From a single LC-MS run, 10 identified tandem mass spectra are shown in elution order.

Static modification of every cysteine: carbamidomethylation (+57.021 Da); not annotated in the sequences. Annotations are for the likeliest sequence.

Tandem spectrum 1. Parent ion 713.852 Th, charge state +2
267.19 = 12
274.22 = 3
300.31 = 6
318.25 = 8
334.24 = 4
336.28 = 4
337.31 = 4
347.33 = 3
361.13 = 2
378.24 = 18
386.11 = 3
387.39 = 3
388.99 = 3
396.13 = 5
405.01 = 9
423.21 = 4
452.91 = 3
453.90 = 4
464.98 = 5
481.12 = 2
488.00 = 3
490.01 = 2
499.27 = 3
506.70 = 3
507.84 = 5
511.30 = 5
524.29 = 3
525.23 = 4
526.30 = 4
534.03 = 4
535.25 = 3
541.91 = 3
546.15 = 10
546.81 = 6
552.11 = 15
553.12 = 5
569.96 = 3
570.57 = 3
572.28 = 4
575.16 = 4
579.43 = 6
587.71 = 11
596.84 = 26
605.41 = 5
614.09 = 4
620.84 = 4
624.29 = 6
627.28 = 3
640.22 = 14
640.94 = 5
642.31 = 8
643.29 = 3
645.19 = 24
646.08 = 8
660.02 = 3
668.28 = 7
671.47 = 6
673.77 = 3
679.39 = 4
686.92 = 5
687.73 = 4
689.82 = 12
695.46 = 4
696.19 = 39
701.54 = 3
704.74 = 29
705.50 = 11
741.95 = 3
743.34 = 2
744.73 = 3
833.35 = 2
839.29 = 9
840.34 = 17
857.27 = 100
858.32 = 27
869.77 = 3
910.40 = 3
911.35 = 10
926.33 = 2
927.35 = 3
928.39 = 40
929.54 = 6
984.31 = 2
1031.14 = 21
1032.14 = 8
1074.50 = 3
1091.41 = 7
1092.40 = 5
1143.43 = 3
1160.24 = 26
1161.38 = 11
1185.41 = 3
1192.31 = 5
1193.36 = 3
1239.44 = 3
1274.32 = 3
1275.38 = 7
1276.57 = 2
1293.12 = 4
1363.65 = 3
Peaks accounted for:
267.19: y2
396.13: y3
481.12: b4-H2O
546.15: y9^2+
552.11: b5-H2O
553.12: b5-H2O isotope
569.96: b5
587.71: y10-H2O^2+
596.84: y10^2+
627.28: y5-H2O
640.22: y11^2+
645.19: y5
646.08: y5 isotope
704.74: parent-H2O^2+
839.29: y7-H2O
840.34: y7-NH3
857.27: y7
858.32: y7 isotope
910.40: y8-H2O
911.35: y8-NH3
928.39: y8
929.54: y8 isotope
1031.14: b9
1032.14: b9 isotope
1091.41: y9
1092.40: y9 isotope
1143.43: b10-NH3
1160.24: b10
1161.38: b10 isotope
1274.32: b11
Sequence: FSTYAPDK[Label:13C(6)]DENK[Label:13C(6)] [99%]
Matched intensity: 58%
Protein: Zinc finger CCCH domain-containing protein 15 (Zc3h15, Q3TIV5)
Order taken from the database: P6-D7, K8-D9

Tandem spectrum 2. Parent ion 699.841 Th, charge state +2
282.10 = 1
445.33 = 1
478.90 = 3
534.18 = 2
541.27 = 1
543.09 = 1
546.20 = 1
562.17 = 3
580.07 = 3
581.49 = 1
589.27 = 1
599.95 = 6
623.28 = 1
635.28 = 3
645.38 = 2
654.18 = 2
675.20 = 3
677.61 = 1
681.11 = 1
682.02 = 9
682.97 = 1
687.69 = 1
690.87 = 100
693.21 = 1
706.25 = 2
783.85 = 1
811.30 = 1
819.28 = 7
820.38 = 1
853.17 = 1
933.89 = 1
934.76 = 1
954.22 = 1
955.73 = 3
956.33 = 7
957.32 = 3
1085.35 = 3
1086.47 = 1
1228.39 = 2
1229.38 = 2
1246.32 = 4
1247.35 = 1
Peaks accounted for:
282.10: y2
478.90: y7^2+
546.20: y4
562.17: b5-H2O
580.07: b5
599.95: y9^2+
635.28: y10^2+
675.20: b6-H2O
690.87: parent-H2O^2+
693.21: b6
819.28: y6
820.38: y6 isotope
956.33: y7
957.32: y7 isotope
1085.35: y8
1086.47: y8 isotope
1246.32: b10
1247.35: b10 isotope
Sequence: EALEHLCTYEK[Label:13C(6)] [99%]
Matched intensity: 79%
Protein: N-alpha-acetyltransferase 15, NatA auxiliary subunit (Naa15, Q80UM3)
Order taken from the database: T8-Y9

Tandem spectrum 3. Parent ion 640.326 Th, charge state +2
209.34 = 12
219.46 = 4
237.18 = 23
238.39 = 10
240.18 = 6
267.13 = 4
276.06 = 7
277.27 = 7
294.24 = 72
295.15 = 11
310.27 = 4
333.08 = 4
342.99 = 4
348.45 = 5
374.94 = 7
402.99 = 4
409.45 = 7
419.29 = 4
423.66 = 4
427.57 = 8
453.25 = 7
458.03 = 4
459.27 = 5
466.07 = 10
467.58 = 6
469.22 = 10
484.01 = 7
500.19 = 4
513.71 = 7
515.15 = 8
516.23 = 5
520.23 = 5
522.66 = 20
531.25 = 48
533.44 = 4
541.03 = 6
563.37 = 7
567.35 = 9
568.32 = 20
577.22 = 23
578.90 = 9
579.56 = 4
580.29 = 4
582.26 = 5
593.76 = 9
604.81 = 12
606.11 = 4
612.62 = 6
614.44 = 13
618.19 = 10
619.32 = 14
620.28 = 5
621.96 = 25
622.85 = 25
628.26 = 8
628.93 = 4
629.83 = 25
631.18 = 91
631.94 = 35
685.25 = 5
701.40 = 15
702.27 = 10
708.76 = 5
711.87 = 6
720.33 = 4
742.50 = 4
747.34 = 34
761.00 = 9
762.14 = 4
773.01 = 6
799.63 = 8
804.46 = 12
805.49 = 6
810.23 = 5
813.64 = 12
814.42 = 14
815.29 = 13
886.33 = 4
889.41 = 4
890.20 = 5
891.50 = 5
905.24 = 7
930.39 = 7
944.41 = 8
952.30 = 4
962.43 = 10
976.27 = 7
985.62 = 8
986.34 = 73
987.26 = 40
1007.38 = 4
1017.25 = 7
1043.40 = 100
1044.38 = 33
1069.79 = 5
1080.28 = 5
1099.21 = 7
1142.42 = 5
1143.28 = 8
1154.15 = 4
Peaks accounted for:
237.18: b2
294.24: y2
333.08: b3-H2O
466.07: b4
520.23: y4-H2O
631.18: parent-H2O^2+
701.40: y5
742.50: b6
814.42: y6
986.34: b8
987.26: b8 isotope
1043.40: y8
1044.38: y8 isotope
Sequence: HVNDLYEDLR[Label:13C(6)] [99%]
Matched intensity: 38%
Protein: Dystonin (Dst, Q91ZU6)
Order taken from the database: H1-V2, N3-D4, E7-D8, L9-R10

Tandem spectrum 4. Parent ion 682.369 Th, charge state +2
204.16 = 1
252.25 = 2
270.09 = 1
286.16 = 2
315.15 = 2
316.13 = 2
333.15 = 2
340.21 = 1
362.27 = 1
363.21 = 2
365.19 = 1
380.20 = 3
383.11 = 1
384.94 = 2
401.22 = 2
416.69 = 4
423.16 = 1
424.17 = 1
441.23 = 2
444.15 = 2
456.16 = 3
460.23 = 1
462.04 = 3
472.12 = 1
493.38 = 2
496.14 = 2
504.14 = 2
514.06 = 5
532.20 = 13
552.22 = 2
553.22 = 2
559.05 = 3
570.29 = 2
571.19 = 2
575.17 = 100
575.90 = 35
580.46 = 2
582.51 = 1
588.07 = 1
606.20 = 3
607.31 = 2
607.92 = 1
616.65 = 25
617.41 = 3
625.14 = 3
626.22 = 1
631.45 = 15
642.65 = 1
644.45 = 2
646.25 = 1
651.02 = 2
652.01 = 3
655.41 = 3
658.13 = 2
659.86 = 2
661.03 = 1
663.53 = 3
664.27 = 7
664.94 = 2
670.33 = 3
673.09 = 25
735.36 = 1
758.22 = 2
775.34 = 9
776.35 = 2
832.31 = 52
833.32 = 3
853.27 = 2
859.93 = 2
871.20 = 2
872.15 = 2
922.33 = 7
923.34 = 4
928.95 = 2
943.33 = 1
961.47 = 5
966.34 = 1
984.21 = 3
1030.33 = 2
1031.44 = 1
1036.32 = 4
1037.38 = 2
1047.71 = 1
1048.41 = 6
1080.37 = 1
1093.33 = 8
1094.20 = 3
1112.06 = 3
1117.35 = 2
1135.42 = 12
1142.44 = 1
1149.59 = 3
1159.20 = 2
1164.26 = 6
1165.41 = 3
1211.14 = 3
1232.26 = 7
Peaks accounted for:
380.20: y3
416.69: y7^2+
504.14: a5
514.06: b5-H2O
532.20: b5
606.20: y5
607.31: y5 isotope
616.65: y11^2+
673.09: parent-H2O^2+
832.31: y7
833.32: y7 isotope
871.20: b8
961.47: y8
984.21: b9
1048.41: y9
1135.42: y10
Sequence: MPSSEPELIQVK[Label:13C(6)] [99%]
Matched intensity: 33%
Protein: Neutral amino acid transporter B(0) (Slc1a5, P51912)
Order taken from the database: P6-E7, Q10-K12

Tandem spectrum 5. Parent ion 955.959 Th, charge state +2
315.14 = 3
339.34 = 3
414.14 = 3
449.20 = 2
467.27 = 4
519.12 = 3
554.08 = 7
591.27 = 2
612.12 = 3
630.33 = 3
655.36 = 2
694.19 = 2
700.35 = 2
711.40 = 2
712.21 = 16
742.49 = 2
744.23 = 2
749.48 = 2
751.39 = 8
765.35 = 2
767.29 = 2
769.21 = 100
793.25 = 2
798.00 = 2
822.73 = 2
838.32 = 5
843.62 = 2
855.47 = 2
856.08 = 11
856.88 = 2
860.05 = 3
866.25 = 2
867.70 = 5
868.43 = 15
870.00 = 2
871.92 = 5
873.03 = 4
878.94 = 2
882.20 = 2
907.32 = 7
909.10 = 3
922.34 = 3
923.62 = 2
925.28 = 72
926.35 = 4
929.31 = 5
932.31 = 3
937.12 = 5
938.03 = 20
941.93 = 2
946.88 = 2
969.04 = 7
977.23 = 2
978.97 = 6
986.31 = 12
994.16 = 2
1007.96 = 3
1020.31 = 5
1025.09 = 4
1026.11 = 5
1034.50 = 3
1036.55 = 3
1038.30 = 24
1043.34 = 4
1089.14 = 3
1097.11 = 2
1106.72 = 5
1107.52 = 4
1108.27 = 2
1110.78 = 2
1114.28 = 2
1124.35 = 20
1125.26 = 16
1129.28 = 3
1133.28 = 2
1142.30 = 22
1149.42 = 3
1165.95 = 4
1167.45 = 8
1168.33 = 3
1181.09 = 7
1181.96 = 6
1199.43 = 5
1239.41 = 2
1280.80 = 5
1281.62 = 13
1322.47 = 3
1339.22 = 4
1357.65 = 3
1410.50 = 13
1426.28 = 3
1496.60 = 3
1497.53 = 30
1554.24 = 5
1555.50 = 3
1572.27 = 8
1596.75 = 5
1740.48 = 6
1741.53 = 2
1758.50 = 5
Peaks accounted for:
414.14: b4
554.08: y4
612.12: b6-H2O
694.19: y6-H2O
712.21: y6
744.23: b7
769.21: y7
856.08: b8-NH3
856.88: b8-NH3 isotope
868.43: y8
907.32: y9-H2O
925.28: y9
926.35: y9 isotope
986.31: b9
1020.31: y10-H2O
1038.30: y10
1043.34: b10
1124.35: b11-H2O
1142.30: b11
1149.42: y11-H2O
1167.45: y11
1168.33: y11 isotope
1199.43: b12
1239.41: b13-NH3
1281.62: y12
1410.50: y13
1497.53: y14
1555.50: b16-NH3
1596.75: y15
1740.48: b17-H2O
1758.50: b17
Sequence: GPCVSENELGVGGTSQWK[Label:13C(6)] [99%]
Matched intensity: 62%
Protein: Protein transport protein Sec23B (Sec23b, Q9D662)
Order taken from the database: G1-C3, G13-T14, S15-W17

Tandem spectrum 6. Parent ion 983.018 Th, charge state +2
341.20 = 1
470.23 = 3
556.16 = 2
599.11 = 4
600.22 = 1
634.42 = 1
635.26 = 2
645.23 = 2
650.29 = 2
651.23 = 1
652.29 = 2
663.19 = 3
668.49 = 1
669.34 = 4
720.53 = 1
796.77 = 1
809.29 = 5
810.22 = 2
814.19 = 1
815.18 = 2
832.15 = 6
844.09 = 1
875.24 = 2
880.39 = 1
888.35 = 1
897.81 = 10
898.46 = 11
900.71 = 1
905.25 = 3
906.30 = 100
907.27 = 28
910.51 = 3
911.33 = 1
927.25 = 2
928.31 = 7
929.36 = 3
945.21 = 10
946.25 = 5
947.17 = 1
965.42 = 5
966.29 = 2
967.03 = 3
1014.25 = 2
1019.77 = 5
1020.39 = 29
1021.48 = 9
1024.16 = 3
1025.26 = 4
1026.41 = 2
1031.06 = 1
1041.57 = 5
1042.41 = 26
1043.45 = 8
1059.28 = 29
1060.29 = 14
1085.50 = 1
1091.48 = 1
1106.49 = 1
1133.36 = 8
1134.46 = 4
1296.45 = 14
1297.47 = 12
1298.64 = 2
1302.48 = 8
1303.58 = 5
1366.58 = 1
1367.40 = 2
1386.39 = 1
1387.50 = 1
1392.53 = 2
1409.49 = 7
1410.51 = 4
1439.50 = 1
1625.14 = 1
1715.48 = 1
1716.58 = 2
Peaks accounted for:
470.23: y3
599.11: y4
600.22: y4 isotope
652.29: b6-NH3
669.34: b6
809.29: y6
810.22: y6 isotope
832.15: b7
906.30: y7
907.27: y7 isotope
927.25: b8-H2O
928.31: b8-NH3
929.36: b8-NH3 isotope
945.21: b8
946.25: b8 isotope
1020.39: y8
1021.48: y8 isotope
1041.57: b9-H2O
1042.41: b9-NH3
1043.45: b9-NH3 isotope
1059.28: b9
1060.29: b9 isotope
1133.36: y9
1134.46: y9 isotope
1296.45: y10
1297.47: y10 isotope
1409.49: y11
1410.51: y11 isotope
Sequence: ITNQVIYLNPPIEECR[Label:13C(6)] [99%]
Matched intensity: 75%
Protein: Cytoplasmic dynein 1 heavy chain 1 (Dync1h1, Q9JHU4)
Order taken from the database: I1-V5, P11-I12, E14-R16

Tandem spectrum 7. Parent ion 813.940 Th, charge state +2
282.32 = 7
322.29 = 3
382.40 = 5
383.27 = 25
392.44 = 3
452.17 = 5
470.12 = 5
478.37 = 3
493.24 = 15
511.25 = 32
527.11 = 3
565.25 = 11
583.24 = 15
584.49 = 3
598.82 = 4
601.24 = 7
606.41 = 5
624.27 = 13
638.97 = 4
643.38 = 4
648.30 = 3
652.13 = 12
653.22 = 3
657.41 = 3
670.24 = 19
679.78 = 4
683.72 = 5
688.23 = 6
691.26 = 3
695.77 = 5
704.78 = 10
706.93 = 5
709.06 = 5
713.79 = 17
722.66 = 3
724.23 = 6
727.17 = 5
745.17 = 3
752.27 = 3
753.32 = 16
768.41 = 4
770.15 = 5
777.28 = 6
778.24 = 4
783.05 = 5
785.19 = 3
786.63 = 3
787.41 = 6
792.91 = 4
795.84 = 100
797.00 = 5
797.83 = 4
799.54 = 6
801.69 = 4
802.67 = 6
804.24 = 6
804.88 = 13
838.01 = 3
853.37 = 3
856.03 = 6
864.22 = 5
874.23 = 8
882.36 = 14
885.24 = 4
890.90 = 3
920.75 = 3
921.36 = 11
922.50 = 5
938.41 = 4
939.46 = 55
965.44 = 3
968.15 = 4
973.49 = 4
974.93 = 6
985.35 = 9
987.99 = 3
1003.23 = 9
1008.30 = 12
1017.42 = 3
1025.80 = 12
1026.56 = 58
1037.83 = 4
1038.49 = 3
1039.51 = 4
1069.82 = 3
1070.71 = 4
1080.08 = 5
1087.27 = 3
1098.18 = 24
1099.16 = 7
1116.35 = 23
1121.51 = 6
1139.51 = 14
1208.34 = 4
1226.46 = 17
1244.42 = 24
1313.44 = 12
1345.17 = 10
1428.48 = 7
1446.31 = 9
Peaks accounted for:
383.27: y3 or b4-H2O
493.24: y4-H2O
511.25: y4
583.24: b6-H2O
601.24: b6
624.27: y5
670.24: b7-H2O
688.23: b7
704.78: y13-H2O^2+
713.79: y13^2+
745.17: b8
753.32: y6
804.88: parent-H2O^2+
874.23: b9
882.36: y7
921.36: y8-H2O
939.46: y8
985.35: b10-H2O
1003.23: b10
1008.30: y9-H2O
1026.56: y9
1116.35: b11
1121.51: y10-H2O
1139.51: y10
1226.46: y11
1244.42: b12
1313.44: y12
Sequence: SILSSLSGEELQTTR[Label:13C(6)] [99%]
Matched intensity: 50%
Protein: Protein FAM114A2 (Fam114a2, Q8VE88)
Order taken from the database: S1-I2, T13-R15

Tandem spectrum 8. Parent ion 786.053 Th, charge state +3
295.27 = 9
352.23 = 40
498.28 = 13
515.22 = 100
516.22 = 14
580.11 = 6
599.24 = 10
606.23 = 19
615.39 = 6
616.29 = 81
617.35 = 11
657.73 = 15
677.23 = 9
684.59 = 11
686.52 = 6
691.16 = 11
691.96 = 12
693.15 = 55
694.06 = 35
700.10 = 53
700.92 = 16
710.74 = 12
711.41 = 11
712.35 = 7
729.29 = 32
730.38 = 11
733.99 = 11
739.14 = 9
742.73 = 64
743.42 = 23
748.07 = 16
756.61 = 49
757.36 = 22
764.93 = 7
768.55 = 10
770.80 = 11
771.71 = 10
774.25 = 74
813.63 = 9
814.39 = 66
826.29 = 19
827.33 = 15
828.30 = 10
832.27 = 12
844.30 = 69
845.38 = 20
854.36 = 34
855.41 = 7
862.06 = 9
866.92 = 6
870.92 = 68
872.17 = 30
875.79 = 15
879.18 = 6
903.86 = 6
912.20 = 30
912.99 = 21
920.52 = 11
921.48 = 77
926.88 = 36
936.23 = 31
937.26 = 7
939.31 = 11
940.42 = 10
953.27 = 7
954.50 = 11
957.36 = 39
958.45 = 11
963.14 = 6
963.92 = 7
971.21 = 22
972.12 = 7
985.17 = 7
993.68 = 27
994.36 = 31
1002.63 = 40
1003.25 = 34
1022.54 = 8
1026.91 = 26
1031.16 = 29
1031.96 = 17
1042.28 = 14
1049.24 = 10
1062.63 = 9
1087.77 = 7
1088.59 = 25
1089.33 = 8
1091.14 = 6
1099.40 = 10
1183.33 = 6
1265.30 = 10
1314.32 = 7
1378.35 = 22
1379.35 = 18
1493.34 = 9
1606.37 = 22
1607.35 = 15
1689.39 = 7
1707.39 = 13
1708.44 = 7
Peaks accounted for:
295.27: y2
352.23: y3
515.22: y4
516.22: y4 isotope
599.24: y5-NH3
616.29: y5
617.35: y5 isotope
700.10: b12^2+
711.41: y6-H2O
729.29: y6
730.38: y6 isotope
756.61: b13^2+
764.93: y13^2+
814.39: b14^2+
826.29: y7-H2O
844.30: y7
845.38: y7 isotope
862.06: b15-H2O^2+
870.92: b15^2+
921.48: b16^2+
957.36: y8
958.45: y8 isotope
1002.63: b17^2+
1022.54: b18-H2O^2+
1088.59: b19^2+
1183.33: b10
Sequence: K[Label:13C(6)]PGMFFNPEESELDLTYGNR[Label:13C(6)] [99%]
Matched intensity: 42%
Protein: Glucose-6-phosphate 1-dehydrogenase X (G6pdx, Q00612)
Order taken from the database: K1-N7, P8-E10, S11-E12

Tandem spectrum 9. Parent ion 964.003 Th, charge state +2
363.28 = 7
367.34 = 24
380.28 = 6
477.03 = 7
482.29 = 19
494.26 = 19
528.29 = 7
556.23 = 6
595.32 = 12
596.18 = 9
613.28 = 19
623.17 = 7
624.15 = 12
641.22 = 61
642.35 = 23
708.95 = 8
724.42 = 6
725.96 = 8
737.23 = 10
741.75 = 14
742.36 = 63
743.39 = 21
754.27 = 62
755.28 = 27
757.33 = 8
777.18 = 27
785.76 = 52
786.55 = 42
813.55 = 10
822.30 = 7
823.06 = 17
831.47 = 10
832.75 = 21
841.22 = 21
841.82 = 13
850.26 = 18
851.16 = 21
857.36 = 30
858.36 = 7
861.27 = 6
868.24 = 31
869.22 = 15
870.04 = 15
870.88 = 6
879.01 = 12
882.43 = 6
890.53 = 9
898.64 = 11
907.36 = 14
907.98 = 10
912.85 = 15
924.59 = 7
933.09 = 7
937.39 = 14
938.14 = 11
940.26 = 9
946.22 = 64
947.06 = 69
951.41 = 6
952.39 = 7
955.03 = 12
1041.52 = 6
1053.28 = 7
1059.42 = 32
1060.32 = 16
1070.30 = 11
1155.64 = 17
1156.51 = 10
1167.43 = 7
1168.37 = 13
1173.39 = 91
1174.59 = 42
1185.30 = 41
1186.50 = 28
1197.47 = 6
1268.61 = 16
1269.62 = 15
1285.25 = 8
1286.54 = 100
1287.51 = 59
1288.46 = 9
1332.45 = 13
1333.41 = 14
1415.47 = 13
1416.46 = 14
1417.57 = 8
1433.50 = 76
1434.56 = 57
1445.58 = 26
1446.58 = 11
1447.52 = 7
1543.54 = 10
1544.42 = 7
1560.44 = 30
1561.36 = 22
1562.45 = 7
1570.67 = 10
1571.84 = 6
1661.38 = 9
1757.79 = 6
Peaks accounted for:
367.34: y3
477.03: b4-NH3
482.29: y4
494.26: b4
595.32: y5
613.28: a5
623.17: b5-H2O
624.15: b5-NH3
641.22: b5
642.35: b5 isotope
724.42: y6-H2O
737.23: b6-NH3
742.36: y6
743.39: y6 isotope
754.27: b6
755.28: b6 isotope
785.76: y13^2+
831.47: b14^2+
850.26: b7-H2O or y14^2+
851.16: b7-NH3
857.36: y7
858.36: y7 isotope
868.24: b7
869.22: b7 isotope
907.36: y15^2+
951.41: b8-H2O
952.39: b8-NH3
955.03: parent-H2O^2+
1041.52: y9-H2O
1053.28: b9-NH3
1059.42: y9
1060.32: y9 isotope
1070.30: b9
1167.43: b10-H2O
1168.37: b10-NH3
1173.39: y10
1174.59: y10 isotope
1185.30: b10
1186.50: b10 isotope
1268.61: y11-H2O
1269.62: y11-H2O isotope
1286.54: y11
1287.51: y11 isotope
1332.45: b11
1433.50: y12
1434.56: y12 isotope
1445.58: b12
1446.58: b12 isotope
1543.54: b13-NH3
1544.42: b13-NH3 isotope
1560.44: b13
1561.36: b13 isotope
1570.67: y13
1571.84: y13 isotope
1757.79: b15-NH3
Sequence: LNEHFLNTTDFLDTIK[Label:13C(6)] [99%]
Matched intensity: 69%
Protein: Isocitrate dehydrogenase [NADP], mitochondrial (Idh2, P54071)
Order taken from the database: N2-E3, I15-K16

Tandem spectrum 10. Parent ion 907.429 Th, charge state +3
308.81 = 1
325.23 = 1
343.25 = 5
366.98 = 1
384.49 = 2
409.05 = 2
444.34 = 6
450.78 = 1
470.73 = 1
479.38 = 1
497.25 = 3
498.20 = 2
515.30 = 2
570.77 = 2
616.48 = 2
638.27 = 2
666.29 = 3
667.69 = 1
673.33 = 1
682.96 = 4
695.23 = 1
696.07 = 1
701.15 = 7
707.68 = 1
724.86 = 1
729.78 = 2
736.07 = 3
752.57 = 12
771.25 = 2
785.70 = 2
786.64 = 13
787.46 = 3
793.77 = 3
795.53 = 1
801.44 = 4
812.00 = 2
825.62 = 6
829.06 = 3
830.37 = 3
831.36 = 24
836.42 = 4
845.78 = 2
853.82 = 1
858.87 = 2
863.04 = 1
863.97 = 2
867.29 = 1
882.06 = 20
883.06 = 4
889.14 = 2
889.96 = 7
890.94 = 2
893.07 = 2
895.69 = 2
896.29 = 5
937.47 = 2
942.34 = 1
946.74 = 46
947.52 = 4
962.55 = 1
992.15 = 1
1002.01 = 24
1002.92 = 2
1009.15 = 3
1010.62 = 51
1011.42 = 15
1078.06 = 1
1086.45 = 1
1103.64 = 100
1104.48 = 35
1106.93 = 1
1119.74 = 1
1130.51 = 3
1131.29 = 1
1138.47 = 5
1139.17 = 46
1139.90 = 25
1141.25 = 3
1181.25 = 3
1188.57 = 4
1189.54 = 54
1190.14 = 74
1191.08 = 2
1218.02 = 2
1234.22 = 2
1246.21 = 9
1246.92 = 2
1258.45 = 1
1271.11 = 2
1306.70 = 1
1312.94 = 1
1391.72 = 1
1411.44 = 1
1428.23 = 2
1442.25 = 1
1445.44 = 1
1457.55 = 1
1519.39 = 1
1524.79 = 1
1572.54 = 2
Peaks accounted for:
343.25: b3
444.34: b4
497.25: b5-H2O
666.29: b11^2+
701.15: b6
752.57: y13^2+
801.44: a7
831.36: y21^3+
858.87: b15-H2O^2+
882.06: y15^2+
937.47: y16-H2O^2+
946.74: y16^2+
1010.62: y17^2+
1103.64: y18^2+
1139.17: y19^2+
1188.57: y10
1189.54: y20^2+
1246.21: y21^2+
Sequence: NDITAWQECVNNSMAQLEHQAVR[Label:13C(6)] [99%]
Matched intensity: 54%
Protein: Pre-mRNA-splicing factor SPF27 (Bcas2, Q9D287)
Order taken from the database: N1-D2, C9-V10, N12-S13, M14-R23

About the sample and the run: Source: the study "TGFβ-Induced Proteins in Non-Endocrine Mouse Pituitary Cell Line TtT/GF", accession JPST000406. The sample was sourced from Mus musculus. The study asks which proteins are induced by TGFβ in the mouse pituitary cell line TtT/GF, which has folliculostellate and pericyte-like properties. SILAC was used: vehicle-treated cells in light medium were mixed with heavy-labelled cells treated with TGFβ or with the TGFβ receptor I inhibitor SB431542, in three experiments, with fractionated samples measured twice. Conditions of this sample: strain: TtT/GF; material: cultured cells; silac mix: vehicle (light) and SB431542 TGFβ receptor I inhibitor (heavy); fraction: fraction 4. Protease for the digest: trypsin. MS/MS acquired on LTQ Orbitrap. Fragment tolerance: 0.5 m/z.